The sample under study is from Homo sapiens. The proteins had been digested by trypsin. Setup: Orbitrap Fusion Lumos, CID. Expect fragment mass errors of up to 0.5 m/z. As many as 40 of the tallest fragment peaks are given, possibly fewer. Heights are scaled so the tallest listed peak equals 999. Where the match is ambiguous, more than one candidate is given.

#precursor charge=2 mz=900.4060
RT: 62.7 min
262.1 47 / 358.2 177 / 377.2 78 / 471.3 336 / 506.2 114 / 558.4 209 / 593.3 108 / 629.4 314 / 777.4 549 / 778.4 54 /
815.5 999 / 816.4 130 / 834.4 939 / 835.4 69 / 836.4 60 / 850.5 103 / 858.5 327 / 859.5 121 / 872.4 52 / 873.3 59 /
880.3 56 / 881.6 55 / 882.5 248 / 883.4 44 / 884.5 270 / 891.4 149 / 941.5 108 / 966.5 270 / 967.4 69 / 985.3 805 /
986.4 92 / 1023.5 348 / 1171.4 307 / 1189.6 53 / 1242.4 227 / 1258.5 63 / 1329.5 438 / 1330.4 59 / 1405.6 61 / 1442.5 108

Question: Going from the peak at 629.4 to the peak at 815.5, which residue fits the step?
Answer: Difference 186.1, in line with tryptophan (W) (residue mass 186.1).

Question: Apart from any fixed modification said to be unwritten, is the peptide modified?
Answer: Yes. Mods: a TMT 6/10/11-plex tag on the N-terminus and trioxidation on C6.

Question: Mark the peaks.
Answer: 262.1: y2 +SR, 377.2: y3 +D, 506.2: y4 +E, 593.3: y5 +S, 777.4: y7 +PS, 834.4: y8 +G, 985.3: y9 +C[+47.9847], 1171.4: y10 +W, 1242.4: y11 +A, 1329.5: y12 +S, 1442.5: y13 +L, 358.2: b1 +[+229.1629]-Q, 471.3: b2 +L, 558.4: b3 +S, 629.4: b4 +A, 815.5: b5 +W, 966.5: b6 +C[+47.9847], 1023.5: b7 +G, 1189.6: b9-H2O, 1405.6: b11-H2O, 891.4: parent-H2O++, 778.4: y7 iso1, 816.4: b5 iso1, 835.4: y8 iso1, 986.4: y9 iso1, 1330.4: y12 iso1

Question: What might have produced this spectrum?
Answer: [+229.1629]-QLSAWC[+47.9847]GPSSEDSR (90%)

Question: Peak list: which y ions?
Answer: y2, y3, y4, y5, y7, y8, y9, y10, y11, y12 and y13.

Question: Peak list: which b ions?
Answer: b1, b2, b3, b4, b5, b6 and b7.